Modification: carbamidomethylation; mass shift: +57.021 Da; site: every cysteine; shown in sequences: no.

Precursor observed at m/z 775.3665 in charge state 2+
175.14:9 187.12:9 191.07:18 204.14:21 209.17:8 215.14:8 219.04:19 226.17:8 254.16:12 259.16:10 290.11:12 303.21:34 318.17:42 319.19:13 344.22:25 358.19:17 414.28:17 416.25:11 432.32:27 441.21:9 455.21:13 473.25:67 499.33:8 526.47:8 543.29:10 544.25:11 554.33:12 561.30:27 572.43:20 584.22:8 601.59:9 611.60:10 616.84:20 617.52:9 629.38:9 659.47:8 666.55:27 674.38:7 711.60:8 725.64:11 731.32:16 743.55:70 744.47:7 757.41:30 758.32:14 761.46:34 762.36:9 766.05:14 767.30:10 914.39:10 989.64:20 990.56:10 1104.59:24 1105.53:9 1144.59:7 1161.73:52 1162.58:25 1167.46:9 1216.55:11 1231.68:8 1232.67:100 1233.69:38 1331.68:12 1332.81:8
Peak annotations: 761.46 -> y7 | 989.64 -> y9 +LD | 1104.59 -> y10 +D | 1161.73 -> y11 +G | 1232.67 -> y12 +A | 1331.68 -> y13 +V | 666.55 -> y13²⁺ | 219.04 -> b2 +M(+15.99)A | 318.17 -> b3 +V | 561.30 -> b6 +AGD | 674.38 -> b7 +L | 1231.68 -> b12 | 416.25 -> y4-H2O | 473.25 -> y5-H2O | 629.38 -> y6-H2O | 1144.59 -> y11-NH3 | 543.29 -> b6-H2O | 191.07 -> a2 | 762.36 -> y7+i | 990.56 -> y9+i | 1105.53 -> y10+i | 1162.58 -> y11+i | 1233.69 -> y12+i | 1332.81 -> y13+i
Proposed peptide: M(+15.99)AVAGDLDNRGDATK
Reliability: confident, 99%
Elemental formula: C61H104N20O25S
Bond coverage: 8 of 14
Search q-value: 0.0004
Order taken from the database: M1-A2, N9-D12, A13-K15

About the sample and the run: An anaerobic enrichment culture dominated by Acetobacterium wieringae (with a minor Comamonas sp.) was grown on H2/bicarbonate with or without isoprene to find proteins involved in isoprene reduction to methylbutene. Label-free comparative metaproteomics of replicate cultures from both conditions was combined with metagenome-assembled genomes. The sample: organism: enrichment culture (Acetobacterium wieringae and Comamonas sp.); material: cells; medium: H2/bicarbonate minimal medium; treatment: isoprene; time: 10 days. The protein sample was treated with trypsin for digestion. Fragmentation by HCD; spectra measured on Orbitrap Fusion Lumos. Fragment m/z values are accurate only to about 0.5.